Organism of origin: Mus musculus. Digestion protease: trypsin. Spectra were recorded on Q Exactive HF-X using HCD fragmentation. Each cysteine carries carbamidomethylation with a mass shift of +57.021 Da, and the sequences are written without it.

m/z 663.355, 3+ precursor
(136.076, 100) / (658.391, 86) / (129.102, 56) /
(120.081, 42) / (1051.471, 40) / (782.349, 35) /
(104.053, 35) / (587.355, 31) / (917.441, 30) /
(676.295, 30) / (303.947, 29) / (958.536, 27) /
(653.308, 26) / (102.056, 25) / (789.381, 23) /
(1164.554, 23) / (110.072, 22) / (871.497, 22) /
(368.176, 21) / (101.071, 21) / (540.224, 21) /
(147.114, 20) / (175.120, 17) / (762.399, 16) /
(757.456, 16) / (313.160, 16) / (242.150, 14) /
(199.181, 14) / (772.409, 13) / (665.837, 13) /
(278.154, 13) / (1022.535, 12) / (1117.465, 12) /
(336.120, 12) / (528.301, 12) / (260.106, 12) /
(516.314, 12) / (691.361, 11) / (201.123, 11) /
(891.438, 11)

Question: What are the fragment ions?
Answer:
175.120 → y1 +R
516.314 → y4 +ELV
587.355 → y5 +A
658.391 → y6 +A
757.456 → y7 +V
871.497 → y8 +N
958.536 → y9 +S
676.295 → b6
789.381 → b7 +L
917.441 → b8 +Q
665.837 → b12++
242.150 → int(VAA)
101.071 → imm. Q
102.056 → imm. E
104.053 → imm. M

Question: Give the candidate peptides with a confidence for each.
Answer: KMDDSVLQLSNVAAELVR
Conf.: secure

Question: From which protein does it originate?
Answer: Sorting nexin-33 (Snx33, Q4VAA7), residues 387 to 404.

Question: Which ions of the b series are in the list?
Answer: b6, b7, b8 and b12.